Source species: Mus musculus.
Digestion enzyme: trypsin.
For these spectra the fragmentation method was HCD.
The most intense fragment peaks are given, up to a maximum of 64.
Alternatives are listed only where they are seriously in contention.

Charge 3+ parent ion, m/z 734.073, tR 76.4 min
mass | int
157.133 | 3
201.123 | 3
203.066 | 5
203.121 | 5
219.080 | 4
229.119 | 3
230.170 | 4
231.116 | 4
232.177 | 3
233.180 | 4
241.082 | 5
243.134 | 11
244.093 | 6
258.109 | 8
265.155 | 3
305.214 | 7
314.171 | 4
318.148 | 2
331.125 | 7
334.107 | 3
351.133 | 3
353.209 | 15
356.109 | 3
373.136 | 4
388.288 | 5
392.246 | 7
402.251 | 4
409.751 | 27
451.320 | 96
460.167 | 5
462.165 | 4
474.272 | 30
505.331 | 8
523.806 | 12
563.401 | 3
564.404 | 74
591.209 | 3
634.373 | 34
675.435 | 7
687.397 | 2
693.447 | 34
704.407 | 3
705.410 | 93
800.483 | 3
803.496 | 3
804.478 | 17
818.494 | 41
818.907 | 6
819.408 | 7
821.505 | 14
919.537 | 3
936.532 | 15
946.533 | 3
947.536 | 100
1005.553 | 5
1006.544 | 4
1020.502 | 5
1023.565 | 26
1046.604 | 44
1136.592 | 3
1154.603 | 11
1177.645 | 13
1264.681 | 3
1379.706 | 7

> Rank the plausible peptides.
(tmtpro)-SIEALEVMSDQELK(tmtpro)
Confidence in the match: confident

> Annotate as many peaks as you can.
b6	947.536
y1	451.320
b4	705.410
y2	564.404
b7	1046.604
b5	818.494
y3	693.447
b3	634.373
y6	1023.565
y4-NH3	804.478
y5	936.532
y4	821.505
b8	1177.645
y7	1154.603
internal IE	243.134
b2	505.331
internal QE	258.109
b1	392.246
y3-H2O	675.435
internal SDQ	331.125
intact tag	305.214
b10	1379.706
internal DQ	244.093
internal SDQE	460.167
internal SD	203.066
internal VM-CO	203.121
y6-H2O	1005.553
internal MS	219.080
y6-NH3	1006.544
internal IEA	314.171
internal MSDQ	462.165
internal DQE	373.136
y4-H2O(2+)	402.251
internal VM	231.116
b9	1264.681
a6	919.537
internal MSD	334.107
internal EV-CO	201.123
internal EV	229.119
y7-H2O	1136.592
b5-H2O	800.483
y4-H2O	803.496
b4-H2O	687.397
internal VMS	318.148

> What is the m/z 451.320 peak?
m/z 451.320 corresponds to y1, i.e. the last residue (K), charge 1+.